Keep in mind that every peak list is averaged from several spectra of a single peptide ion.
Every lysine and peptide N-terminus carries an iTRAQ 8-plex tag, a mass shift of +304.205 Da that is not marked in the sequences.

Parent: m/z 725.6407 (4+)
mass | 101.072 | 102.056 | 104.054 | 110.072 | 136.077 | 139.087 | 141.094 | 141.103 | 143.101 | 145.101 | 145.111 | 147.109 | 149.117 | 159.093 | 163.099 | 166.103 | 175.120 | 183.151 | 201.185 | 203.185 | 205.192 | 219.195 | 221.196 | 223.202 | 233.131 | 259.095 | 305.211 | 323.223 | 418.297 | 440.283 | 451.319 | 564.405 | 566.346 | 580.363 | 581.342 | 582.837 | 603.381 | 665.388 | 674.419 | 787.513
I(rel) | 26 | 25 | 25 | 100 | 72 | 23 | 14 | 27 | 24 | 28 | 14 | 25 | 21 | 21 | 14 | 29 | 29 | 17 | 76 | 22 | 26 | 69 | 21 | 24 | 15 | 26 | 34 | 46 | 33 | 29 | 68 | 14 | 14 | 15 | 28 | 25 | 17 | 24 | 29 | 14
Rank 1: LANALQNAGESQSFPPYNIEK
P(correct): 90%
Modified residues: only the fixed ones; Molecular formula: C115[13C]14H203N33[15N]2O40; Calculated mass: 2898.5337 Da; Intensity explained: 30%; Bond coverage: 7 of 20; Taxon: Escherichia coli
Annotated peaks: imm. Q 101.072, imm. E 102.056, imm. Y 136.077, whole tag 305.211, b1 418.297, y1 451.319, y2 580.363, y7++ 582.837, b3 603.381, b4 674.419, b5 787.513

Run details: The sample was taken from Escherichia coli. Note that fragmentation was by HCD.